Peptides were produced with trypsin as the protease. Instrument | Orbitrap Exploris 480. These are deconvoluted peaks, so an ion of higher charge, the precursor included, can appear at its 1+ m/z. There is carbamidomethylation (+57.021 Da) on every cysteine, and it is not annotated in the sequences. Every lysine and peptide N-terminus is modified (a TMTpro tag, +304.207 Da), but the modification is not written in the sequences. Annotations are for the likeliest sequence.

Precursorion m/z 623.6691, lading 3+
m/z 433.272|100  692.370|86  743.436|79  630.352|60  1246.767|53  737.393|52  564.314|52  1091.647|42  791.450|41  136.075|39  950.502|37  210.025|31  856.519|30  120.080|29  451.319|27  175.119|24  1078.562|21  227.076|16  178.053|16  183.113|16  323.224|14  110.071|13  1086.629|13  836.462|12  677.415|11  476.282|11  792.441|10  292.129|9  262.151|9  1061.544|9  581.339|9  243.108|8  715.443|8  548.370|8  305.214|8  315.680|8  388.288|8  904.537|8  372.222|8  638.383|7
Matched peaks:
175.119 → y(1) +R
262.151 → y(2) +S
476.282 → y(4) +TL
737.393 → y(6) +NF
836.462 → y(7) +V
950.502 → y(8) +N
1078.562 → y(9) +Q
433.272 → b(1) +Q
564.314 → b(2) +M
692.370 → b(3) +Q
1061.544 → y(9)-17
243.108 → int(QN)
120.080 → immonium F
305.214 → tag ion
Proposed peptide: QMQVQNVNFTLSR 99%
Modifications: only the fixed ones
Chemical formula: C74[13C]7H134N22[15N]2O24S
Calculated mass: 1867.9899 Da
Precursor error: -2.4 ppm
Intensity explained: 44%
Neutral mass: 1867.985 Da
Residues the ladder does not order: N8-F9, T10-L11